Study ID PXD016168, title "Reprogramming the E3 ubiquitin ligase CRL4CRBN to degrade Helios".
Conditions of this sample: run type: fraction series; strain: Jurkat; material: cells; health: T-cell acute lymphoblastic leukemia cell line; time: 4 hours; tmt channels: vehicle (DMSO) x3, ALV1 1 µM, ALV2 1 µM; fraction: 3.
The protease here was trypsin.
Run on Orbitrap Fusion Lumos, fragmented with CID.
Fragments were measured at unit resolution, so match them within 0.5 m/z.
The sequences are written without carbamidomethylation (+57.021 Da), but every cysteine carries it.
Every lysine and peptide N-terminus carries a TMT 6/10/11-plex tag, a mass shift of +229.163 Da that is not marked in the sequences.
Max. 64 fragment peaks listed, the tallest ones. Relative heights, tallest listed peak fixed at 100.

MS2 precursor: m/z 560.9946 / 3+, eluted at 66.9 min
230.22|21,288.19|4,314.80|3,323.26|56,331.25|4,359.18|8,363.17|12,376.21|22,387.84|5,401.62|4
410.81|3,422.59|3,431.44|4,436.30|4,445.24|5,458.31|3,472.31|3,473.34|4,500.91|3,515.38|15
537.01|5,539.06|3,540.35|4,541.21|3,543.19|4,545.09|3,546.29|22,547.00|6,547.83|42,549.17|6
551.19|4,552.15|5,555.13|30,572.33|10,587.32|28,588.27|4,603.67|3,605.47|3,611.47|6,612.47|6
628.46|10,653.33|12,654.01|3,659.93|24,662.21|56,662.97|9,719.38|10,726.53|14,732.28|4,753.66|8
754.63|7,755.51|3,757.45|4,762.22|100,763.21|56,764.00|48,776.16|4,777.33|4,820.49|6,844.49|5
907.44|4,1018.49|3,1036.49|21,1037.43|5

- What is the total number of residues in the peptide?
  10 residues long.

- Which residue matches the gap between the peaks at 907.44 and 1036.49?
  The gap comes to 129.05. The residue that fits is glutamate (E), residue mass 129.04.

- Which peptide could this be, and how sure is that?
  EVNFTSELRK (99%)

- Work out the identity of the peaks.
  323.26 [y3^2], 331.25 [a1], 359.18 [b1], 376.21 [y1], 410.81 [b5^2], 431.44 [y5^2], 458.31 [b2], 515.38 [y2-NH3], 546.29 [y7-H2O^2], 572.33 [b3], 612.47 [y8^2], 628.46 [y3-NH3], 662.21 [y9^2], 719.38 [b4], 757.45 [y4-NH3], 820.49 [b5], 907.44 [b6], 1018.49 [b7-H2O], 1036.49 [b7], 1037.43 [b7+i]

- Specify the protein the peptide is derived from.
  Targeting protein for Xklp2 (TPX2, Q9ULW0), residues 280 to 289.